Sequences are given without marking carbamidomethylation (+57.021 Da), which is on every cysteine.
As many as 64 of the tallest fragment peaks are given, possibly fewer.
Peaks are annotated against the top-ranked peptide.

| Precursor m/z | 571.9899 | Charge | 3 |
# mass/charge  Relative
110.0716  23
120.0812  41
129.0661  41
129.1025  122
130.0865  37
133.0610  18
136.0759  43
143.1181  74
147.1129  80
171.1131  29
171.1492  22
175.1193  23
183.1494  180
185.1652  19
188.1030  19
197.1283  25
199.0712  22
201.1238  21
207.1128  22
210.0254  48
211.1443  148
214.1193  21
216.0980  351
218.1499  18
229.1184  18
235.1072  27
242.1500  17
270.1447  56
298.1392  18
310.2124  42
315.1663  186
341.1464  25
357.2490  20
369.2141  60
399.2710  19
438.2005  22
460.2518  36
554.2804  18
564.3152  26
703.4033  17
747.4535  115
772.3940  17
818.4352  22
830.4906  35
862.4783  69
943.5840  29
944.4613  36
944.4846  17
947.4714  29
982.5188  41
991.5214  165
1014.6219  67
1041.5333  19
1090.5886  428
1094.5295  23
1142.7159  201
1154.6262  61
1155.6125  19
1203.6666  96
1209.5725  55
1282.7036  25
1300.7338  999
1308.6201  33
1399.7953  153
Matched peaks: y1 147.1129; y3 357.2490; y6 747.4535; y7 862.4783; y8 991.5214; y9 1090.5886; y10 1203.6666; y11 1300.7338; y12 1399.7953; b2 216.0980; b3 315.1663; y1-H2O 129.1025; y1-NH3 130.0865; b2-NH3 199.0712; b3-NH3 298.1392; a2 188.1030; internal PI-CO 183.1494; internal VP 197.1283; internal VE-CO 201.1238; internal PI 211.1443; internal NV 214.1193; internal VE 229.1184; internal VPI 310.2124; internal PIVED 554.2804; imm Y 136.0759
Match: TNVVPIVEDARYPLK
Confidence: near certain, 99%
Formula: C78H128N20O23
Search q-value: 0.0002
Protein: rRNA 2'-O-methyltransferase fibrillarin (ACA1_025690, L8GIQ2)
Organism: Acanthamoeba castellanii
Precursor neutral mass: 1712.948 Da
Order not fixed by the main ion series: T1-N2, A10-Y12, P13-L14

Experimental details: The sample analysed here came from Acanthamoeba castellanii str. Neff. Recorded for this sample: strain: Neff; material: purified mature cyst walls. Cleavage enzyme: trypsin.